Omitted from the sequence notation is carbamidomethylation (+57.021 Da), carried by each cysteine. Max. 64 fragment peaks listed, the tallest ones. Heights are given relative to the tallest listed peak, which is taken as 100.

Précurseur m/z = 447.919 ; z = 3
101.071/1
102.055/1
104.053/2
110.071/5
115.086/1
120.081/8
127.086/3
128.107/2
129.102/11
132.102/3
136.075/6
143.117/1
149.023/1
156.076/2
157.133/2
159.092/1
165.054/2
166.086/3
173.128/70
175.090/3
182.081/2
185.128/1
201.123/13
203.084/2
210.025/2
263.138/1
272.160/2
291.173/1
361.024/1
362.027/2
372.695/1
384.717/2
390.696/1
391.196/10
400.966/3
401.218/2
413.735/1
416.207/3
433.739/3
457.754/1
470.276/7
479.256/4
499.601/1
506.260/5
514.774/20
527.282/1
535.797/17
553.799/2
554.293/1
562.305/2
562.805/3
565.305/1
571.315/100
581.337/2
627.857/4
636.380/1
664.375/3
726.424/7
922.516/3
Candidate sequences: {"SLAMGRPVRQNL": "99%"}
Mods: none
Bonds covered: 6 of 11
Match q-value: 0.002
Stretches of unproven order: G5-R6, P7-N11
Ions assigned:
132.102,y1
726.424,y6
470.276,y8++
535.797,y9++
571.315,y10++
627.857,y11++
201.123,b2
272.160,b3
922.516,y8-NH3
527.282,y9-NH3++
562.805,y10-NH3++
173.128,a2
157.133,internal LA-CO
175.090,internal AM-CO
185.128,internal LA
203.084,internal AM
416.207,internal AMGR
101.071,Q immonium
104.053,M immonium

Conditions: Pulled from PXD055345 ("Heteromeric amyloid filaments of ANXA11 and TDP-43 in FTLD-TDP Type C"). The sample was sourced from Homo sapiens. Peptides were produced with chymotrypsin as the protease. The instrument in this experiment was Q Exactive Plus; ions were fragmented by HCD.